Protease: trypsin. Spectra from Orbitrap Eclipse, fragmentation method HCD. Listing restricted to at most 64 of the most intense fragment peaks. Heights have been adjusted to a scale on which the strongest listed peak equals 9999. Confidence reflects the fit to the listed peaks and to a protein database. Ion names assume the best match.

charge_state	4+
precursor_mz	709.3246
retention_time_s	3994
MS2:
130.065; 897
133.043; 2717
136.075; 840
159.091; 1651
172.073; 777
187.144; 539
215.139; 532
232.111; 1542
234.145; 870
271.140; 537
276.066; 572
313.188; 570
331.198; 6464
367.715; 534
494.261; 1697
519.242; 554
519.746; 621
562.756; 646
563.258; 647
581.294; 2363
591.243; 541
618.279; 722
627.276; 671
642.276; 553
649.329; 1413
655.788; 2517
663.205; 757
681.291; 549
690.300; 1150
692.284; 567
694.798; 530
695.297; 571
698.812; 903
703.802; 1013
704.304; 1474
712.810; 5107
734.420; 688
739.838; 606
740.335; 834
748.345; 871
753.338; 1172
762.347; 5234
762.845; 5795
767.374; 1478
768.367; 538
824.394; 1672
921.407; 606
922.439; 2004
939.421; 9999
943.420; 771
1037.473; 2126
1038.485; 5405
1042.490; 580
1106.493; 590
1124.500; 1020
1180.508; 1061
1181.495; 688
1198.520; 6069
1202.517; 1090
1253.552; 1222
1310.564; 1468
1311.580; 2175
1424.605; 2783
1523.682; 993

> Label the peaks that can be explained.
y(2)+ (234.145), y(3)+ (331.198), y(4)+ (494.261), y(5)+ (581.294), y(6)+ (767.374), y(7)+ (824.394), y(8)+ (939.421), y(9)+ (1038.485), y(9)++ (519.746), y(10)+ (1198.520), b(2)+ (215.139), b(5)+ (649.329), b(7)+ (922.439), b(8)+ (1037.473), b(8)++ (519.242), b(9)+ (1124.500), b(9)++ (562.756), b(10)+ (1253.552), b(10)++ (627.276), b(11)+ (1310.564), b(11)++ (655.788), b(12)+ (1424.605), b(12)++ (712.810), b(13)+ (1523.682), b(13)++ (762.347), y(3)-H2O+ (313.188), y(8)-H2O+ (921.407), y(10)-H2O+ (1180.508), y(10)-NH3+ (1181.495), y(10)-NH3++ (591.243), b(9)-H2O+ (1106.493), b(10)-H2O++ (618.279), b(12)-H2O++ (703.802), b(12)-NH3++ (704.304), b(13)-H2O++ (753.338), a(2)+ (187.144), internal GN (172.073), internal GNV (271.140), internal C(+57.02)D (276.066), imm. C(cam) (133.043), imm. Y (136.075), imm. W (159.091), b(9)++ 13C (563.258), b(13)++ 13C (762.845)

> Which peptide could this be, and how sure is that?
LTDRYIC(+57.02)DSEGNVIC(+57.02)VDGWSYPSK
Chance of being right: 0.99
Runners-up: none

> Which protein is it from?
Female cement gland secreted 1 (LSAA_1793, A0A649ZUQ4), residues 44 to 67; number of other genes with the same peptide: 2.

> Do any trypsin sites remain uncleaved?
The count is 1, after R4.

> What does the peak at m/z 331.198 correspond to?
At m/z 331.198: y(3)+, corresponding to the last 3 residues (PSK), charge 1+.